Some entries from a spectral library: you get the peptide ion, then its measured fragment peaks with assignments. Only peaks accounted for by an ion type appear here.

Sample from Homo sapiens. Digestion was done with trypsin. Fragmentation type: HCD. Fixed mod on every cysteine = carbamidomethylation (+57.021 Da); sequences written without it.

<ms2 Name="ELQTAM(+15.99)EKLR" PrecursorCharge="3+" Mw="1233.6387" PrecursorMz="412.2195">
<data>
<ion mz="488.252" intensity="100.0" annotation="y8-17^2"/>
<ion mz="432.733" intensity="84.8" annotation="y7^2"/>
<ion mz="215.139" intensity="49.7" annotation="a2"/>
<ion mz="382.210" intensity="46.0" annotation="y6^2"/>
<ion mz="487.758" intensity="43.0" annotation="y8-18^2"/>
<ion mz="545.341" intensity="40.8" annotation="y4"/>
<ion mz="400.733" intensity="36.7" annotation="y7-64^2"/>
<ion mz="346.692" intensity="29.9" annotation="y5^2"/>
<ion mz="175.119" intensity="28.5" annotation="y1"/>
<ion mz="225.123" intensity="27.9" annotation="b2-18"/>
<ion mz="350.211" intensity="27.8" annotation="y6-64^2"/>
<ion mz="416.297" intensity="23.0" annotation="y3"/>
<ion mz="314.692" intensity="22.4" annotation="y5-64^2"/>
<ion mz="692.374" intensity="19.7" annotation="y5"/>
<ion mz="353.182" intensity="18.8" annotation="b3-18"/>
<ion mz="628.380" intensity="18.0" annotation="y5-64"/>
<ion mz="763.409" intensity="16.7" annotation="y6"/>
<ion mz="288.202" intensity="16.7" annotation="y2"/>
<ion mz="145.097" intensity="13.2" annotation="int TA-28"/>
<ion mz="699.417" intensity="7.0" annotation="y6-64"/>
<ion mz="496.767" intensity="6.1" annotation="y8^2"/>
<ion mz="173.093" intensity="6.0" annotation="int TA"/>
<ion mz="423.731" intensity="4.6" annotation="y7-18^2"/>
<ion mz="243.135" intensity="3.9" annotation="b2"/>
</data>
</ms2>
Reliability: 99%